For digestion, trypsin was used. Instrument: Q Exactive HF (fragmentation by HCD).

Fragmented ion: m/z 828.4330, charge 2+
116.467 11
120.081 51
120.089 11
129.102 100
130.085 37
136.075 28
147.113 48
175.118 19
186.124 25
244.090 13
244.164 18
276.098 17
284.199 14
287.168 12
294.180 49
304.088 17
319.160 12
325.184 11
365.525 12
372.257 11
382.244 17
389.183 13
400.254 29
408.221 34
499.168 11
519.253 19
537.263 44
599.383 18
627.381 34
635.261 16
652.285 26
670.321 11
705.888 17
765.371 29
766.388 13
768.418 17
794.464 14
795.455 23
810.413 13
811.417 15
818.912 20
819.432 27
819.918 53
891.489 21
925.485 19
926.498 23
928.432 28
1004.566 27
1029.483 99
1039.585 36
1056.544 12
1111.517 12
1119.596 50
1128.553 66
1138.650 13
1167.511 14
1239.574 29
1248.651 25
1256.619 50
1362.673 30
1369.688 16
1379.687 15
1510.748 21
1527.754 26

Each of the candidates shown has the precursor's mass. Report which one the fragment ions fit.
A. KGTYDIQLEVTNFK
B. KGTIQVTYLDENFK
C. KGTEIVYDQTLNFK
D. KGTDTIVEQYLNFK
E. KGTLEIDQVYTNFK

Which one? B, KGTIQVTYLDENFK. Matched b and y ions stand at 9 for A, 21 for B, 9 for C, 9 for D and 11 for E.

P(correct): 99%
Assigned peaks:
immonium F: 120.081
y1-H2O: 129.102
y1-NH3: 130.085
immonium Y: 136.075
y1: 147.113
b2: 186.124
int. EN: 244.090
b3: 287.168
y2: 294.180
a4: 372.257
b4-H2O: 382.244
b4: 400.254
y3: 408.221
y4-H2O: 519.253
y4: 537.263
a6: 599.383
b6: 627.381
y5-NH3: 635.261
y5: 652.285
y6: 765.371
p-H2O++: 819.432
p-NH3++: 819.918
b8: 891.489
y7: 928.432
b9: 1004.566
y8: 1029.483
y9-NH3: 1111.517
b10: 1119.596
y9: 1128.553
y10-NH3: 1239.574
b11: 1248.651
y10: 1256.619
b12: 1362.673
y11: 1369.688
y13-NH3: 1510.748
y13: 1527.754